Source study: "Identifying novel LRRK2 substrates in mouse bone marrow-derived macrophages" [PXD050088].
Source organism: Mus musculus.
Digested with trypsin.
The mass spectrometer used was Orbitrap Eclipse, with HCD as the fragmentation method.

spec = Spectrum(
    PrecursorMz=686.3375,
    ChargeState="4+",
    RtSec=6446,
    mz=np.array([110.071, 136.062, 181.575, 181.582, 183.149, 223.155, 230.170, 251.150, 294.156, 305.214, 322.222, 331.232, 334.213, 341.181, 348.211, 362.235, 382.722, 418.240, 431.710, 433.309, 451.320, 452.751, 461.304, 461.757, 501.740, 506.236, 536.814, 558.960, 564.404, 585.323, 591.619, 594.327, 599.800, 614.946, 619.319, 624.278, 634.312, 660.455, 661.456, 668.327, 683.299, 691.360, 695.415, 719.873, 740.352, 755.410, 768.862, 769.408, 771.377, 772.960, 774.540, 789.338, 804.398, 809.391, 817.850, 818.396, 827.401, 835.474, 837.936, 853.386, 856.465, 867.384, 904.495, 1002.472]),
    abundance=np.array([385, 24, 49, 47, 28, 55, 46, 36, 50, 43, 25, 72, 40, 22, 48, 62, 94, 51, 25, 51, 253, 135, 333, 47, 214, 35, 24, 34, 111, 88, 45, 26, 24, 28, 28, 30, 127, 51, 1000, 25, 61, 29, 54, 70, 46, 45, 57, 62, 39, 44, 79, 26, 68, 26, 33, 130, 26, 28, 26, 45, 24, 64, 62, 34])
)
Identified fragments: 110.071 -> immonium H, 223.155 -> int. HI-CO, 251.150 -> int. HI, 294.156 -> int. GVH, 305.214 -> whole tag, 331.232 -> y(3)^2+, 348.211 -> b(4)^2+, 362.235 -> b(1), 382.722 -> b(5)-H3PO4^2+, 418.240 -> b(6)-H3PO4^2+, 431.710 -> b(5)^2+, 433.309 -> a(2), 451.320 -> y(1), 461.304 -> b(2), 501.740 -> b(7)-H3PO4^2+, 506.236 -> int. PDGVH, 564.404 -> y(2), 599.800 -> b(9)-H3PO4^2+, 619.319 -> int. PDGVHI, 661.456 -> y(3), 695.415 -> b(4), 772.960 -> y(12)-H3PO4^2+, 774.540 -> y(4), 789.338 -> b(12)-H3PO4^2+, 817.850 -> b(13)-H3PO4^2+, 835.474 -> b(6)-H3PO4, 856.465 -> y(13)-H3PO4^2+, 867.384 -> b(14)-H3PO4^2+, 1002.472 -> b(7)-H3PO4
ID: [+304.2071]-GVPHS[+79.9663]AS[+79.9663]PVS[+79.9663]PDGVHIPLK[+304.2071]
Conf.: 99%
Elemental formula: C101[13C]14H189N26[15N]4O40P3
Calculated mass: 2741.3241 Da
Mass error: -1.2 ppm
Cleavages seen: 8 of 18
From protein: Inactive rhomboid protein 2 (Rhbdf2, Q80WQ6)